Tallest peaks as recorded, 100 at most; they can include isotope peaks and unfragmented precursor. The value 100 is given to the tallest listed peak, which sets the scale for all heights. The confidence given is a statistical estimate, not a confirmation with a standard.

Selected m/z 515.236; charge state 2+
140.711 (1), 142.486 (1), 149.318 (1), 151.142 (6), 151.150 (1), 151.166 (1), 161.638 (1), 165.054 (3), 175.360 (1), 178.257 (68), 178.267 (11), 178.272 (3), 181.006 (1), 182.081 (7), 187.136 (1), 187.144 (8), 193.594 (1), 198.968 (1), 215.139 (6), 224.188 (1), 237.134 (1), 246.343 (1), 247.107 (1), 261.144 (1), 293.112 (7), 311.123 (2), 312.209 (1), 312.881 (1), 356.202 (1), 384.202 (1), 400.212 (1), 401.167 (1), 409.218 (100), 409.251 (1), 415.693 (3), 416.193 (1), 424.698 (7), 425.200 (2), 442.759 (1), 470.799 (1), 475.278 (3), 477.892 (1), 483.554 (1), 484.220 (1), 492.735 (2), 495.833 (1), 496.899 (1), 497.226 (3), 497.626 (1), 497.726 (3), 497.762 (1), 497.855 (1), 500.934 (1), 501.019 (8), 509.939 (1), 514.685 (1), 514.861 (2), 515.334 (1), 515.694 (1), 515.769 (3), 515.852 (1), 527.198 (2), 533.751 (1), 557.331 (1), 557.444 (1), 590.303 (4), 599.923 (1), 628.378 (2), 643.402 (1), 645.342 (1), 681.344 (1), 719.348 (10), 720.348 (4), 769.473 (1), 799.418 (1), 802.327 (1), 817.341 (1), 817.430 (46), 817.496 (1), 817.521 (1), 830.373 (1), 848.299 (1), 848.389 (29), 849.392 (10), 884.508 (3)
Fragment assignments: 182.08 -> y1 +Y; 311.12 -> y2 +E; 527.20 -> y4 +SE; 802.33 -> y7 +GAF; 356.20 -> b4; 590.30 -> b6 +FS; 719.35 -> b7 +E; 848.39 -> b8 +E; 424.70 -> b8 2+; 293.11 -> y2-H2O; 830.37 -> b8-H2O; 415.69 -> b8-H2O 2+; 416.19 -> b8-H2O 2+ M+1; 425.20 -> b8 2+ M+1; 720.35 -> b7 M+1; 849.39 -> b8 M+1
Sequence: ARGAFSEEY
Reliability: 99%
Competing matches: nothing close
Modifications: none
Elemental formula: C45H64N12O16
Monoisotopic mass: 1028.4563 Da
Share of listed intensity explained: 22%
Source protein: 2',3'-cyclic-nucleotide 3'-phosphodiesterase (CNP, P09543)
Residues: 92-100
Organism: Homo sapiens
Observed mass: 1028.457 Da
Residues whose order the peaks leave open: A1-R2, G3-A4

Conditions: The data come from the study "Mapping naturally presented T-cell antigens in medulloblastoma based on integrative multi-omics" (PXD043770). Species sampled: Homo sapiens. Conditions of this sample: material: brain tumor tissue; clinical group: medulloblastoma; extract: HLA class I immunoprecipitation (W6/32). Digestion: none; peptides measured without protease treatment. Which instrument and fragmentation? Orbitrap Fusion Lumos and CID.